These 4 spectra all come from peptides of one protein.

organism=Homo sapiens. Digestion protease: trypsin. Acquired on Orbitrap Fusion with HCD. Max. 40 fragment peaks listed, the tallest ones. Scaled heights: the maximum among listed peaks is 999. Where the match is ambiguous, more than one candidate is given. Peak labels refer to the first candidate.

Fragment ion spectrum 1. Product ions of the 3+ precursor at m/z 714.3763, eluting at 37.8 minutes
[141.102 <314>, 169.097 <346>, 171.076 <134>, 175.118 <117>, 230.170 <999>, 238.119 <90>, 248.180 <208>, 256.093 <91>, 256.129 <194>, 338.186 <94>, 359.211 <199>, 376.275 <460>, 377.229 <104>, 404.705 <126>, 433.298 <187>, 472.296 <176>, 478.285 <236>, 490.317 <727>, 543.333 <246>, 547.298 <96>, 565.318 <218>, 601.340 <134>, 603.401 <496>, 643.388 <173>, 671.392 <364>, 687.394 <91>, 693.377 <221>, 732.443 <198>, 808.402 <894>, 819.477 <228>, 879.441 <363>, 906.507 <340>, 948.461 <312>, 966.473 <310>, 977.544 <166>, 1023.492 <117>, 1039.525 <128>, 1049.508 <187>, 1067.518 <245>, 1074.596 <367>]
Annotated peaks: 230.17 -> tag ion, 808.40 -> b5+, 490.32 -> y2+, 603.40 -> y3+, 376.28 -> y1+, 1074.60 -> y8+, 879.44 -> b6+, 169.10 -> PA internal, 906.51 -> y6+, 141.10 -> PA-CO internal, 948.46 -> b7-H2O+, 966.47 -> b7+, 1067.52 -> b8+, 478.29 -> b2+, 819.48 -> y5+, 693.38 -> b4+, 565.32 -> b3+, 732.44 -> y4+, 256.13 -> PAS internal, 1049.51 -> b8-H2O+, 977.54 -> y7+, 1039.53 -> a8+, 238.12 -> PAS-H2O internal
Ranked matches:
#1 [+229.1629]-FTSQDASTPASSELNK[+229.1629] [0.99]

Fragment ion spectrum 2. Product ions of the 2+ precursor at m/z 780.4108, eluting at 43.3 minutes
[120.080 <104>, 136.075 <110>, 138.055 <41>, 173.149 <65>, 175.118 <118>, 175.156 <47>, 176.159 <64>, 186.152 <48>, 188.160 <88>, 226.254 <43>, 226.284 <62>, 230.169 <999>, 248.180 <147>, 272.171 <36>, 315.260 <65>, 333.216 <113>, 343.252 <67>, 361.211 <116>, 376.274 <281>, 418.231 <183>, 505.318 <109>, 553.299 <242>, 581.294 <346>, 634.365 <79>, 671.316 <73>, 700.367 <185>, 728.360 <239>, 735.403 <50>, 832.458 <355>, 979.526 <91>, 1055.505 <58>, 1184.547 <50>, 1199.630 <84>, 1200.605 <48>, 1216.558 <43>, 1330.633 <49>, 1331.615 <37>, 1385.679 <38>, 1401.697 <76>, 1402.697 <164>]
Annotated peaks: 230.17 -> tag ion, 832.46 -> y5+, 581.29 -> b3+, 376.27 -> y1+, 553.30 -> a3+, 728.36 -> b4+, 700.37 -> a4+, 418.23 -> b2+, 361.21 -> b1+, 333.22 -> a1+, 136.08 -> Imm-Y, 505.32 -> y2+, 120.08 -> Imm-F, 979.53 -> y6+, 634.37 -> y3+, 1055.51 -> b7+, 735.40 -> y4+, 1184.55 -> b8+
Ranked matches:
#1 [+229.1629]-MGYFPTEEK[+229.1629] [0.99]

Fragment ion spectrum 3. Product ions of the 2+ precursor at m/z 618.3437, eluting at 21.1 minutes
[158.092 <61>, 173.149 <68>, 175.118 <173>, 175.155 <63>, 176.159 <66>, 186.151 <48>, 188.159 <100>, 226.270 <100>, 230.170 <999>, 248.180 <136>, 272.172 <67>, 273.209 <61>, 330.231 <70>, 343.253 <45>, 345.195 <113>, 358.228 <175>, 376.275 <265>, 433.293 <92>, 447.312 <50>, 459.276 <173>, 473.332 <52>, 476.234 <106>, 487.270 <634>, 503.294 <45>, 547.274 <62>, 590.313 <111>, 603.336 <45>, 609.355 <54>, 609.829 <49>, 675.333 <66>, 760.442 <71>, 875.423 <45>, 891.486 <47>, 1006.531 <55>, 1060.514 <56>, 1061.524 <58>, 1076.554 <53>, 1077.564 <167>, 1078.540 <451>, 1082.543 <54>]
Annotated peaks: 230.17 -> tag ion, 376.28 -> y1+, 345.20 -> b1+, 476.23 -> b2+, 433.29 -> y2+, 760.44 -> y5+, 675.33 -> b4+, 547.27 -> b3+, 609.83 -> precursor-NH3++, 891.49 -> y6+
Ranked matches:
#1 [+229.1629]-DMAQQGK[+229.1629] [0.99]

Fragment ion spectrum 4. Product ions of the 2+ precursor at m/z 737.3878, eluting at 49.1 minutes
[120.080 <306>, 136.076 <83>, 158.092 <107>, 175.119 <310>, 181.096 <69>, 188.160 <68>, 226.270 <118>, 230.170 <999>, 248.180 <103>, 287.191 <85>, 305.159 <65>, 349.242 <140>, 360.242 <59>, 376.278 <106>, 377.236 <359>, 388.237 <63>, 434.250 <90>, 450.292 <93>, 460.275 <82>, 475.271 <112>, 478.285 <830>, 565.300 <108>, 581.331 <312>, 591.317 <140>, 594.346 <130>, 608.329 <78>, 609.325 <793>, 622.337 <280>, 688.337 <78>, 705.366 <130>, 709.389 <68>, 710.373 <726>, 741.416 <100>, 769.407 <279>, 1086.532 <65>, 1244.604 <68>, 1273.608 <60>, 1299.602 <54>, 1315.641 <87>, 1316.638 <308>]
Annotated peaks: 230.17 -> tag ion, 175.12 -> y1+, 120.08 -> Imm-F, 622.34 -> b4+, 769.41 -> b5+, 705.37 -> y7+, 594.35 -> a4+, 475.27 -> b3+, 158.09 -> y1-NH3+, 741.42 -> a5+, 287.19 -> b1+, 688.34 -> y7-NH3+, 305.16 -> y2-NH3+, 1086.53 -> y10+, 388.24 -> b2+, 360.24 -> a2+
Ranked matches:
#1 [+229.1629]-GTSFFPTAGGFR [0.99]

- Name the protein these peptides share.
  Claspin (CLSPN, Q9HAW4).

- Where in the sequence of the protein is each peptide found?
  MGYFPTEEK (735-743), GTSFFPTAGGFR (796-807), FTSQDASTPASSELNK (948-963), DMAQQGK (1185-1191).

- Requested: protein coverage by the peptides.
  Together they cover 44 out of 1339 residues (3%).